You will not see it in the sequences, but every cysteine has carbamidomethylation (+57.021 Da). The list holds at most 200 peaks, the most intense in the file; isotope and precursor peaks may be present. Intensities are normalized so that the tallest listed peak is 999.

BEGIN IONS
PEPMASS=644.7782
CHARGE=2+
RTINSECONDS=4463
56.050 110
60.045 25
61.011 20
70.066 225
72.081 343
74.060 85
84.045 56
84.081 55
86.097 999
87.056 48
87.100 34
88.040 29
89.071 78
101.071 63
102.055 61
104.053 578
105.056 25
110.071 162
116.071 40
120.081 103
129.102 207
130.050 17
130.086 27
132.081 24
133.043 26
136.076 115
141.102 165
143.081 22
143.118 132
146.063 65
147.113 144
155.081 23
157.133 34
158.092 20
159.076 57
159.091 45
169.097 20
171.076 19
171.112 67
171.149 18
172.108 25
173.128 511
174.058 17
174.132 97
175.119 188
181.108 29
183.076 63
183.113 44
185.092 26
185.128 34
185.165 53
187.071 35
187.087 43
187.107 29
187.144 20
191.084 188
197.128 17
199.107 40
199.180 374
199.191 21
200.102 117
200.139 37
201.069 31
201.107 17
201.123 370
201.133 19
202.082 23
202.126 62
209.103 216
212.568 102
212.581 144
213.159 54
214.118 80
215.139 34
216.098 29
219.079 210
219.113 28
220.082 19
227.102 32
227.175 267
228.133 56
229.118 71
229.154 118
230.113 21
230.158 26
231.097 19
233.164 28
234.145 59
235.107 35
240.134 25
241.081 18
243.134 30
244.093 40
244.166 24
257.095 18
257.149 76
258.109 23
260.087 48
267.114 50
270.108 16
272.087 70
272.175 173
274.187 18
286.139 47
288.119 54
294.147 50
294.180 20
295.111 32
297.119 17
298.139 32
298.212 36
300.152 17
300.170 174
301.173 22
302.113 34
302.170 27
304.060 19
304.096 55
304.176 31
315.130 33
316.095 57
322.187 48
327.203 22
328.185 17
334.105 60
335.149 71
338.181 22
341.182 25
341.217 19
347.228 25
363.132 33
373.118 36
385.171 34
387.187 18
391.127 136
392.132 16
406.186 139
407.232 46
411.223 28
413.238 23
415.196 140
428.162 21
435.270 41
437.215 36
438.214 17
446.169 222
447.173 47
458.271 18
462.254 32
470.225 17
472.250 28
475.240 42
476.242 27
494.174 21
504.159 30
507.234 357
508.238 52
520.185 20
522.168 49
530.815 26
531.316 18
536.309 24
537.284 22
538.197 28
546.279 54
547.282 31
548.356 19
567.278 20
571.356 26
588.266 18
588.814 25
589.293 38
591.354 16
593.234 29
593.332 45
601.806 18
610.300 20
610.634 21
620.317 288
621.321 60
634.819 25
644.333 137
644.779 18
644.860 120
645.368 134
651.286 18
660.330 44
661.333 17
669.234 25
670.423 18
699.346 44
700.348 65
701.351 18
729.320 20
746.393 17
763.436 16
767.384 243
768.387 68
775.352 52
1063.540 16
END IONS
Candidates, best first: {"MSDGMFLTACR": "very strong, 99%"}
Theoretical neutral mass: 1287.5410 Da | Precursor mass error: +0.7 ppm | Share of listed intensity explained: 32% | Backbone bonds with an ion: 9 of 10 | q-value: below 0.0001 | Protein match: Isocitrate dehydrogenase [NAD] subunit 2, mitochondrial (CNAG_07363, J9VGW8) | Position in protein: 222-232 | Taxon: Cryptococcus neoformans | Order taken from the database: M1-S2
Peak labels: 175.119 is y1, 335.149 is y2, 406.186 is y3, 507.234 is y4, 620.317 is y5, 767.384 is y6, 219.079 is b2, 334.105 is b3, 391.127 is b4, 522.168 is b5, 669.234 is b6, 158.092 is y1-NH3, 201.069 is b2-H2O, 316.095 is b3-H2O, 373.118 is b4-H2O, 504.159 is b5-H2O, 191.084 is a2, 363.132 is a4, 494.174 is a5, 644.779 is precursor²⁺, 260.087 is internal SDG, 304.096 is internal DGM, 60.045 is S immonium, 74.060 is T immonium, 86.097 is L/I immonium, 88.040 is D immonium, 104.053 is M immonium, 120.081 is F immonium, 133.043 is C(cam) immonium, 87.100 is L/I immonium M+1, 105.056 is M immonium M+1, 220.082 is b2 M+1, 392.132 is b4 M+1, 508.238 is y4 M+1, 621.321 is y5 M+1, 768.387 is y6 M+1
Likely co-fragmented peptide: ILADNGLSVIM[Oxidation]K (2+), giving 147.113 is y1, 227.175 is b2, 294.147 is y2, 298.212 is b3, 407.232 is y3, 413.238 is b4, 593.332 is y5, 763.436 is y7, 1063.540 is y10

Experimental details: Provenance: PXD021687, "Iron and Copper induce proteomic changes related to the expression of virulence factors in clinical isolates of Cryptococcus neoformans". Sampled organism(s): Cryptococcus neoformans VNI. Experimental condition: strain: clinical isolate 2807 (VNI); material: cytoplasmic protein extract of yeast cells; medium: minimal medium. Proteins were subjected to digestion with trypsin. What were the spectra measured on? Q Exactive HF.